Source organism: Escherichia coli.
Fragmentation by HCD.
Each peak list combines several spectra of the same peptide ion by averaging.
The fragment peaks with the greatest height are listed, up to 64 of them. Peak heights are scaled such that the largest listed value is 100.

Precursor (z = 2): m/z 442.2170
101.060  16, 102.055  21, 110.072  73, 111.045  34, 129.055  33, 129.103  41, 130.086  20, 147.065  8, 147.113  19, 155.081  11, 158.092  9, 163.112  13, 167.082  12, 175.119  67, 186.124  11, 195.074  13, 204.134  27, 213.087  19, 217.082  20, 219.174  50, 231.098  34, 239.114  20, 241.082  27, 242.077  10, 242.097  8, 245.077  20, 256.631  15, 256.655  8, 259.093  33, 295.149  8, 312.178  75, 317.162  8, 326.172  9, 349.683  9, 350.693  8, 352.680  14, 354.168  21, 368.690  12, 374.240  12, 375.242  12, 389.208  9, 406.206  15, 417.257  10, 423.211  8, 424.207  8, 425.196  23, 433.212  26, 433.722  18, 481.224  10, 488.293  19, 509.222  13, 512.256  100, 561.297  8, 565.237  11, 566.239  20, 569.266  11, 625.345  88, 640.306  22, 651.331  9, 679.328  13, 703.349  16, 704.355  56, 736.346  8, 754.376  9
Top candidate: EELAEHR
Conf.: very high
Next best: none close
Molecular formula: C36H58N12O14
Share of listed intensity explained: 46%
Labelled peaks:
| m/z | ion |
|---|---|
| 175.119 | y1 +R |
| 312.178 | y2 +H |
| 512.256 | y4 +AE |
| 256.631 | y4++ |
| 625.345 | y5 +L |
| 754.376 | y6 +E |
| 259.093 | b2 +EE |
| 158.092 | y1-NH3 |
| 295.149 | y2-NH3 |
| 423.211 | y3-H2O |
| 368.690 | y6-H2O++ |
| 241.082 | b2-H2O |
| 354.168 | b3-H2O |
| 425.196 | b4-H2O |
| 102.055 | a1 |
| 231.098 | a2 |
| 433.212 | prec-H2O++ |
| 110.072 | immonium H |